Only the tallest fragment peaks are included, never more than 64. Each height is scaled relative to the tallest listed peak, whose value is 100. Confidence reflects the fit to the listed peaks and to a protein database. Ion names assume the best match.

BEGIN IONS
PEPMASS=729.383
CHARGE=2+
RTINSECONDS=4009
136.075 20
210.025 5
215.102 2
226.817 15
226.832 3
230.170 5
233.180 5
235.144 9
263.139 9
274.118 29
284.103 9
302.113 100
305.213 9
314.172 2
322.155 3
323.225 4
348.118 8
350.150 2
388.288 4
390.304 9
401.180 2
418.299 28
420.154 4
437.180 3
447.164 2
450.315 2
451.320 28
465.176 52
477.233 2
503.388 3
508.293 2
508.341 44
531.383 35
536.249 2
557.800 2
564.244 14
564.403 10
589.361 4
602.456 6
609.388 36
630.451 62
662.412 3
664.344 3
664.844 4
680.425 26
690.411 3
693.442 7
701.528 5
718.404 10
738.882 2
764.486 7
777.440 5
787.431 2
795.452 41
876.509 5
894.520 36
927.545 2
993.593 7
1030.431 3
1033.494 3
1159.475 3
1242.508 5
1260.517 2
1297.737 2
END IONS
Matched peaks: 136.075 imm(Y), 215.102 VD internal, 235.144 YV-CO internal, 263.139 YV internal, 274.118 a2, 284.103 b2-H2O, 302.113 b2, 305.213 intact tag, 314.172 VVD internal, 322.155 WY-CO internal, 350.150 WY internal, 437.180 a3, 447.164 b3-H2O, 451.320 y1, 465.176 b3, 477.233 YVVD internal, 508.341 y2, 536.249 a4, 564.244 b4, 609.388 y3, 662.412 y4-H2O, 680.425 y4, 777.440 y5-H2O, 795.452 y5, 876.509 y6-H2O, 894.520 y6, 993.593 y7
What it could be:
1. DWYVVDATGK(tmtpro) [secure, 99%]
Mods: a TMTpro tag on K10
Theoretical neutral mass: 1456.7523 Da
Explained intensity: 64%
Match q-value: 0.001
Neutral mass: 1456.751 Da
Stretches of unproven order: D1-W2

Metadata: The protease used was trypsin. Mass spectrometer used: Orbitrap Fusion Lumos.